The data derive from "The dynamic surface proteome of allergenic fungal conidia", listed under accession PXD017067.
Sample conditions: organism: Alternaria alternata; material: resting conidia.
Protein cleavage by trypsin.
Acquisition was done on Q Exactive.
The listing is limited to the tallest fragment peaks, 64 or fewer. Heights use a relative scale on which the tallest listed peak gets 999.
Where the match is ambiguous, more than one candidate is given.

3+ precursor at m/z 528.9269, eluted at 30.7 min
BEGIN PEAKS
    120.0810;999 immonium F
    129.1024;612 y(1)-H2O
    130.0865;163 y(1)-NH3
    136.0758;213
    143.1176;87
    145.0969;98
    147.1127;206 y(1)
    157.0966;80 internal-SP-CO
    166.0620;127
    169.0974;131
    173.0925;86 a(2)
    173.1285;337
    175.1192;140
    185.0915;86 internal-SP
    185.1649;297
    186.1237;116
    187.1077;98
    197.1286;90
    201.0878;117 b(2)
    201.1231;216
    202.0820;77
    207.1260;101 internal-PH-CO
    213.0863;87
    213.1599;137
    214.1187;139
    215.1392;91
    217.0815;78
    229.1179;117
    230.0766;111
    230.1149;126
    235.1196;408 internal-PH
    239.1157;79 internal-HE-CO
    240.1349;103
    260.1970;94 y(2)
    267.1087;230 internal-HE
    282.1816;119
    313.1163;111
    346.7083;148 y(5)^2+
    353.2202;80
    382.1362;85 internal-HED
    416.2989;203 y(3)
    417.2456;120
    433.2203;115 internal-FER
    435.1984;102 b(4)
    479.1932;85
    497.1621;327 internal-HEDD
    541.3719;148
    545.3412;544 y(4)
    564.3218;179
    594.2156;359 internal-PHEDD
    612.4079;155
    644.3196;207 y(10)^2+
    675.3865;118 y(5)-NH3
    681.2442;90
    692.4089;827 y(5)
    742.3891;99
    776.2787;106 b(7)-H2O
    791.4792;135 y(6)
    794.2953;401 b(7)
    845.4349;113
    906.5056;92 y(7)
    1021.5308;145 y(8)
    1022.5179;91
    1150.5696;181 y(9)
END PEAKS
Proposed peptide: (ac)-ASPHEDDVFERLK
Match probability: 99%
Modifications: acetylation on the N-terminus
Molecular formula: C69H105N19O24
Monoisotopic mass: 1583.7580 Da
Intensity explained: 63%
Backbone bonds with an ion: 11 of 12
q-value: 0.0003
Protein: Bacterial surface antigen (D15) domain-containing protein (AA0117_g1450, A0A177E022)
Observed mass: 1583.759 Da